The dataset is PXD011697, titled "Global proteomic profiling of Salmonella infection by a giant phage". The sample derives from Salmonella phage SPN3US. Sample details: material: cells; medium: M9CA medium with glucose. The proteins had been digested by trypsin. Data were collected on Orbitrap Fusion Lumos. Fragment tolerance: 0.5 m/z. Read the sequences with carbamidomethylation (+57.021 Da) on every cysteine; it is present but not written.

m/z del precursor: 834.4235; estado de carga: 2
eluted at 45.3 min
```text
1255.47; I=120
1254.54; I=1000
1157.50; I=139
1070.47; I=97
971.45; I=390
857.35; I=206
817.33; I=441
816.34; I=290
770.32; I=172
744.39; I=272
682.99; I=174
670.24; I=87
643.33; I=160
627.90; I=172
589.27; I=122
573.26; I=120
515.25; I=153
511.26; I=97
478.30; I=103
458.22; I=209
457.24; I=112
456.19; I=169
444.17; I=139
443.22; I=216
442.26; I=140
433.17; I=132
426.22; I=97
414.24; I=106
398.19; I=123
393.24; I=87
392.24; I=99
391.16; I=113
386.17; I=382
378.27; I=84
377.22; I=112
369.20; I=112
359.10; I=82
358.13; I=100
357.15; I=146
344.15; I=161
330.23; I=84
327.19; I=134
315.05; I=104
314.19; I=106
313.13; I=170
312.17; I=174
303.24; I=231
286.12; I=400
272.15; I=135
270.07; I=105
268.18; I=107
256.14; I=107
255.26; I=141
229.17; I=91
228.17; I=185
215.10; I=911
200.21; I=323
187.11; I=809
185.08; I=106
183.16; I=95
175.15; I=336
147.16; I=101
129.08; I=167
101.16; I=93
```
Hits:
* DVAQPSVNLTQEPNR, probability 0.99
Modifications: none
Calculated monoisotopic mass: 1666.8275 Da
Backbone bonds with an ion: 12 of 14
Organism: Salmonella phage
Observed mass: 1666.832 Da
Order not fixed by the main ion series: D1-V2, P13-N14
Peak labels:
175.15 → y1+
386.17 → y3+
515.25 → y4+
643.33 → y5+
744.39 → y6+
857.35 → y7+
971.45 → y8+
1070.47 → y9+
1157.50 → y10+
1254.54 → y11+
627.90 → y11++
215.10 → b2+
286.12 → b3+
414.24 → b4+
511.26 → b5+
272.15 → y2-NH3+
369.20 → y3-NH3+
268.18 → b3-H2O+
187.11 → a2+
1255.47 → y11+ isotope